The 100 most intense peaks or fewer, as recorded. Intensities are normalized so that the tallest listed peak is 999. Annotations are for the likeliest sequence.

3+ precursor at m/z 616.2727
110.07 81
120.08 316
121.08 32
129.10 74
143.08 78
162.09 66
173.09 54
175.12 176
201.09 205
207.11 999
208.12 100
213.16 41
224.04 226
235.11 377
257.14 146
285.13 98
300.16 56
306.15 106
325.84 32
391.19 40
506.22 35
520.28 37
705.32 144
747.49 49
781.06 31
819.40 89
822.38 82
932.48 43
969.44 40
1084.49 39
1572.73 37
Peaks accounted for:
y1	175.12
y3	391.19
y4	506.22
y7	822.38
y8	969.44
b2	235.11
b3	306.15
a2	207.11
int(AA)	143.08
immonium F	120.08
immonium F iso1	121.08
a2 iso1	208.12
Peptide: SFAASNGQDFGMKDTDR
Reliability: high
Could also be: none
Monoisotopic mass: 1845.7952 Da; Precursor mass error: +0.6 ppm; Backbone bonds with an ion: 7 of 16; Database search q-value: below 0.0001; Neutral mass: 1845.796 Da; Order not fixed by the main ion series: S1-F2, A4-D9, G11-K13, T15-D16

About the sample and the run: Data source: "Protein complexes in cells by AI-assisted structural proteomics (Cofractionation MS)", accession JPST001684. In terms of species, the sample is from Bacillus subtilis subsp. subtilis str. 168. The protein sample was treated with trypsin for digestion. MS/MS acquired on Q Exactive.